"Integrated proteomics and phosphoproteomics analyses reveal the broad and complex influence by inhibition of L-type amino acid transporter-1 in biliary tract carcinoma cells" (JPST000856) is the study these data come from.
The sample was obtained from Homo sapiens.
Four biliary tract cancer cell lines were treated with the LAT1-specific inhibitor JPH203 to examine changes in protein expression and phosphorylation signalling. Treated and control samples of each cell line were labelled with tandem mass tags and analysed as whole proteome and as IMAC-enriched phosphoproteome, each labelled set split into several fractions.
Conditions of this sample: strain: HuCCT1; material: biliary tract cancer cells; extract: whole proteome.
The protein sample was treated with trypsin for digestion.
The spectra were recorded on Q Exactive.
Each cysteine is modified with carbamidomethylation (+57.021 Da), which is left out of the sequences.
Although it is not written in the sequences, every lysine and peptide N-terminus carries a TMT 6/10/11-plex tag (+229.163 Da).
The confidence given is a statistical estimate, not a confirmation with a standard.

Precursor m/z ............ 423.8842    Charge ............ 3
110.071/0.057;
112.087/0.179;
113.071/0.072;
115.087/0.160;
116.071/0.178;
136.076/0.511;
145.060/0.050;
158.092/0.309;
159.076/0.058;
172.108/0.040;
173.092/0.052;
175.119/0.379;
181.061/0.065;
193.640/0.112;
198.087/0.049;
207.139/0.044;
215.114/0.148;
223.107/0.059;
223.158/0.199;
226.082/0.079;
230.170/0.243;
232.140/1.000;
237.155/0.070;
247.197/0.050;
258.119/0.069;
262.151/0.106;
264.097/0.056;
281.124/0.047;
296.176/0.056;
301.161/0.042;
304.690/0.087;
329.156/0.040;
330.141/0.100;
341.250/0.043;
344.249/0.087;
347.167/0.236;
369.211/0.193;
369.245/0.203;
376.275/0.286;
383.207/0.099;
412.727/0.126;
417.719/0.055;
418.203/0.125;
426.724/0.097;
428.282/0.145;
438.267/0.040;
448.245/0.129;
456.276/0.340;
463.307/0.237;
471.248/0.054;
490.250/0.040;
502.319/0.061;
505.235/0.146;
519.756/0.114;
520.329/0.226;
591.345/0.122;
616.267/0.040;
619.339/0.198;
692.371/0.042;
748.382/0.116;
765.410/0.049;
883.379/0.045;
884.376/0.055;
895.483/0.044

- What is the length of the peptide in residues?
  Residue count: 9.

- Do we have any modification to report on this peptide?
  Yes, record deamidation on N7.

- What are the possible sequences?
  RSYESAN(+0.98)GR (prob. 99%)

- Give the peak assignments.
  232.140	y2
136.076	Imm-Y
175.119	y1
456.276	b2-NH3
158.092	y1-NH3
230.170	intact tag
347.167	y3
619.339	b3-NH3
112.087	Imm-R-NH3
215.114	y2-NH3
505.235	y5
418.203	y4
748.382	b4-NH3
519.756	b7^2
193.640	b1^2
330.141	y3-NH3
383.207	b4^2
426.724	b5^2
237.155	b2^2
159.076	internal-SA
417.719	b5-H2O^2
884.376	y8
765.410	b4
329.156	y3-H2O
616.267	y6-H2O